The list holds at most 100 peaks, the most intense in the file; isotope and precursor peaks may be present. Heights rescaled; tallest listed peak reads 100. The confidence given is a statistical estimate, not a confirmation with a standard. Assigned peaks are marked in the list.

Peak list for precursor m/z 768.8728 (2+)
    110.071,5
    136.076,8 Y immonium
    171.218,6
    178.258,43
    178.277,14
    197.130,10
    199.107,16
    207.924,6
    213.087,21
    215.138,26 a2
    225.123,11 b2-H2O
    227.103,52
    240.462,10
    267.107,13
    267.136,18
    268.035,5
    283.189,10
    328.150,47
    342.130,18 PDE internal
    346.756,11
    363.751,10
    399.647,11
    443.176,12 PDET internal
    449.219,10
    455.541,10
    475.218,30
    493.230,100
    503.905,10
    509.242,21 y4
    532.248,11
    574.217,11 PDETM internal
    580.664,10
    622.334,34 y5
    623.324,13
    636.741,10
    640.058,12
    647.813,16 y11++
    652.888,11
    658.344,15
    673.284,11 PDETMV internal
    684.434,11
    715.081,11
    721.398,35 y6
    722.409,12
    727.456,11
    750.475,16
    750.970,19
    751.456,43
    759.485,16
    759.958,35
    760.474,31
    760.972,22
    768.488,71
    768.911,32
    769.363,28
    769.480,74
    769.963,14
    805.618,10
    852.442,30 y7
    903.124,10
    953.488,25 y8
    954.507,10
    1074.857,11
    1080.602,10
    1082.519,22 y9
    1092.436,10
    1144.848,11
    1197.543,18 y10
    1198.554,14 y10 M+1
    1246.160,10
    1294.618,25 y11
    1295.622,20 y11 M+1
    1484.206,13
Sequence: EIPDETMVIGNYR [99%]
Modifications: none | Mass error: +1.3 ppm | Cleavages seen: 8 of 12 | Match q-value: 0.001 | Order not shown by the fragments: E1-I2, G10-R13

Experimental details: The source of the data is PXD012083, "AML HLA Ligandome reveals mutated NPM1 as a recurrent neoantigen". The sample is from Homo sapiens. Recorded for this sample: clinical group: acute myeloid leukemia; extract: HLA-bound peptides (immunoprecipitation). No protease digestion was performed before the peptides were measured. Tandem mass spectra were obtained by HCD.